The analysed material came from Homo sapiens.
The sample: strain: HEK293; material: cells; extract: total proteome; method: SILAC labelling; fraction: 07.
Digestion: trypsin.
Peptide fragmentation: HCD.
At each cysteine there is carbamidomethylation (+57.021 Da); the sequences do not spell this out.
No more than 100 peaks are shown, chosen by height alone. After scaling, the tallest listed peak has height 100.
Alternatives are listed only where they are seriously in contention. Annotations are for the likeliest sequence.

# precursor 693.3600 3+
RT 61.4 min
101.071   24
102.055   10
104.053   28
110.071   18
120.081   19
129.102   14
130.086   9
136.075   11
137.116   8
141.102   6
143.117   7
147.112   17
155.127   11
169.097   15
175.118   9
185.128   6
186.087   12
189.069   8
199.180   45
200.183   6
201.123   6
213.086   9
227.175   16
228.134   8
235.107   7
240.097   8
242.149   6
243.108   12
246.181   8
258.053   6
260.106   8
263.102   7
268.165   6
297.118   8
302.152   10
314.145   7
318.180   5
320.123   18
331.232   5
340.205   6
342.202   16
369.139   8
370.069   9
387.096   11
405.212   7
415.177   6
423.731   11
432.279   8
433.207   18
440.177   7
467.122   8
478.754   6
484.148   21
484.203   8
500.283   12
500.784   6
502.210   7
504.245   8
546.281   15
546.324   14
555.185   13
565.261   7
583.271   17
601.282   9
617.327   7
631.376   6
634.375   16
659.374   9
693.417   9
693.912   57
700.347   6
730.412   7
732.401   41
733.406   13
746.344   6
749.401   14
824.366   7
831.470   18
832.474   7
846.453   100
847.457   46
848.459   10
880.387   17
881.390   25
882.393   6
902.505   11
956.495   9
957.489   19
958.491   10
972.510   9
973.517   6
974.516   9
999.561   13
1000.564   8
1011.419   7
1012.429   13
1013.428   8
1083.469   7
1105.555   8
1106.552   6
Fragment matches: y1 +K = 147.112 | y2 +V = 246.181 | y4 +SV = 432.279 | y6 +TT = 634.375 | y7 +D = 749.401 | y8 +P = 846.453 | y8²⁺ = 423.731 | y9 +Q = 974.516 | y10 +M = 1105.555 | b2 +LI = 227.175 | b3 +D = 342.202 | b6 +FGI = 659.374 | b7 +A = 730.412 | b9 +NQ = 972.510 | y1-H2O = 129.102 | y1-NH3 = 130.086 | y9-H2O = 956.495 | y9-NH3 = 957.489 | y9-H2O²⁺ = 478.754 | a2 = 199.180 | a6 = 631.376 | GIA internal = 242.149 | ANQ internal = 314.145 | FGI internal = 318.180 | DFG internal = 320.123 | IDFG internal = 433.207 | NQMQ internal = 502.210 | PDTTSV internal = 601.282 | imm(Q) = 101.071 | imm(M) = 104.053 | imm(F) = 120.081 | a2 13C = 200.183 | y8 13C = 847.457 | y8 13C2 = 848.459 | y9-NH3 13C = 958.491 | b9 13C = 973.517 | y10 13C = 1106.552
Leading candidate: LIDFGIANQMQPDTTSVVK picked at isotope +1, probability 0.90
Elemental formula: C91H149N23O30S
Monoisotopic mass: 2076.0561 Da